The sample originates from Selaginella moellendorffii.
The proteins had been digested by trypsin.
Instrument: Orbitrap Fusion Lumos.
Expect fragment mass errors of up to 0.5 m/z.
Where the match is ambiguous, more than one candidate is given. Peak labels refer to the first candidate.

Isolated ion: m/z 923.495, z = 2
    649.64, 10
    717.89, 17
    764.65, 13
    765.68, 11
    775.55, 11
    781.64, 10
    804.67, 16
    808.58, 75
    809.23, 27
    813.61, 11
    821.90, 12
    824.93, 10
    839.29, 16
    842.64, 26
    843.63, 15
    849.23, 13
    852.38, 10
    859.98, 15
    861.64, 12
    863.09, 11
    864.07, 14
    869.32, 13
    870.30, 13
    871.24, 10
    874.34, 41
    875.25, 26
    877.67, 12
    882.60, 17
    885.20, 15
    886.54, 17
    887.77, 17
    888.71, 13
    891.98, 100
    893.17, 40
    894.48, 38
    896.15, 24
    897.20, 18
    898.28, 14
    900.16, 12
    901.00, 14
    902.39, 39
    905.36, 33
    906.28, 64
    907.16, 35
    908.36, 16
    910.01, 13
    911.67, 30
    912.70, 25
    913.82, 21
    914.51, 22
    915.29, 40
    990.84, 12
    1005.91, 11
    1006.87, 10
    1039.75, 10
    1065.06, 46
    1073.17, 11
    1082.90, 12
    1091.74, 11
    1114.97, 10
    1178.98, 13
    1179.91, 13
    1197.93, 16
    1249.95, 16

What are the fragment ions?
877.67 -> y7, 1091.74 -> y9 +TL, 874.34 -> y16 2+, 914.51 -> p-H2O 2+, 915.29 -> p-NH3 2+

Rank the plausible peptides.
* VPSGQQASTLLDLM[Oxidation]TIR [very strong, 98%]

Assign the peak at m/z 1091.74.
The signal at m/z 1091.74 is annotated y9: the last 9 residues (TLLDLMTIR), charge 1+.

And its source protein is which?
Trypsin family protein (SELMODRAFT_127331, D8RNK5), residues 88 to 104.